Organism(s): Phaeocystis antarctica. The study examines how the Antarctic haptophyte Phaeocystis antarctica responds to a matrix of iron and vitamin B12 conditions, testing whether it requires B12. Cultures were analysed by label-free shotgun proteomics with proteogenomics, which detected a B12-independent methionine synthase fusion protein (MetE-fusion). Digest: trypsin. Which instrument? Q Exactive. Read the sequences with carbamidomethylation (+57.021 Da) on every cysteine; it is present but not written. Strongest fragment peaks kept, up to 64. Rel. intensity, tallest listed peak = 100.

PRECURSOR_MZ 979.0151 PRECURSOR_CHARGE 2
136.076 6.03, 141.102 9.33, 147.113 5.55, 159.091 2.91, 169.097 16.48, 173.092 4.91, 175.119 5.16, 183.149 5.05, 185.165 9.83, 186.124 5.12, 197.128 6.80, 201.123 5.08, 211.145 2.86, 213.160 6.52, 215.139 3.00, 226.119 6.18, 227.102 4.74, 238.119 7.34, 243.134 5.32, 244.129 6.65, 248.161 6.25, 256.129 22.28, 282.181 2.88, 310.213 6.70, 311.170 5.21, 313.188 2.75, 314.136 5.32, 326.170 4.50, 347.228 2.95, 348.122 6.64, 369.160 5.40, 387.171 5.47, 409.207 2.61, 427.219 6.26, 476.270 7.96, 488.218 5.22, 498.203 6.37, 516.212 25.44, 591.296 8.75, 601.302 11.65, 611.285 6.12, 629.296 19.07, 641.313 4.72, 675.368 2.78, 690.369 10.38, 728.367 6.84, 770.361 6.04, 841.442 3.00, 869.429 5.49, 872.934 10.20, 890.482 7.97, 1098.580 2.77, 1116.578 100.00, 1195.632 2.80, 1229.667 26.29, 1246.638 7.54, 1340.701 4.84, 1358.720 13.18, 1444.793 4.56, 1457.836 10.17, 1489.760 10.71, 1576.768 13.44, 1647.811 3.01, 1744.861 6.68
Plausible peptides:
* VLPASMELPESIVDEVTK | 0.99
Modifications: none; Error: +1.6 ppm; Intensity explained: 76%; Cleavages seen: 14 of 17; Taxon: Phaeocystis antarctica; Order taken from the database: V1-L2, P9-E10, S11-I12
Fragment matches:
136.076 6.03 "?", 141.102 9.33 "internal PA-28", 147.113 5.55 "y_1", 159.091 2.91 "?", 169.097 16.48 "internal PA", 173.092 4.91 "?", 175.119 5.16 "?", 183.149 5.05 "internal LP-28", 185.165 9.83 "a_2", 186.124 5.12 "?", 197.128 6.80 "?", 201.123 5.08 "internal SI", 211.145 2.86 "internal LP", 213.160 6.52 "b_2", 215.139 3.00 "internal EL-28", 226.119 6.18 "?", 227.102 4.74 "internal PE", 238.119 7.34 "internal PAS-18", 243.134 5.32 "internal EL", 244.129 6.65 "?", 248.161 6.25 "y_2", 256.129 22.28 "internal PAS", 282.181 2.88 "internal LPA", 310.213 6.70 "b_3", 311.170 5.21 "?", 313.188 2.75 "?", 314.136 5.32 "internal PES", 326.170 4.50 "?", 347.228 2.95 "y_3", 348.122 6.64 "internal SME", 369.160 5.40 "?", 387.171 5.47 "internal PASM", 409.207 2.61 "?", 427.219 6.26 "internal LPES", 476.270 7.96 "y_4", 488.218 5.22 "?", 498.203 6.37 "?", 516.212 25.44 "internal PASME", 591.296 8.75 "y_5", 601.302 11.65 "?", 611.285 6.12 "?", 629.296 19.07 "internal PASMEL", 641.313 4.72 "internal PESIVD", 675.368 2.78 "?", 690.369 10.38 "y_6", 728.367 6.84 "b_7", 770.361 6.04 "?", 841.442 3.00 "b_8", 869.429 5.49 "?", 872.934 10.20 "y_16^2", 890.482 7.97 "y_8", 1098.580 2.77 "y_10-18", 1116.578 100.00 "y_10", 1195.632 2.80 "?", 1229.667 26.29 "y_11", 1246.638 7.54 "?", 1340.701 4.84 "y_12-18", 1358.720 13.18 "y_12", 1444.793 4.56 "?", 1457.836 10.17 "?", 1489.760 10.71 "y_13", 1576.768 13.44 "y_14", 1647.811 3.01 "y_15", 1744.861 6.68 "y_16"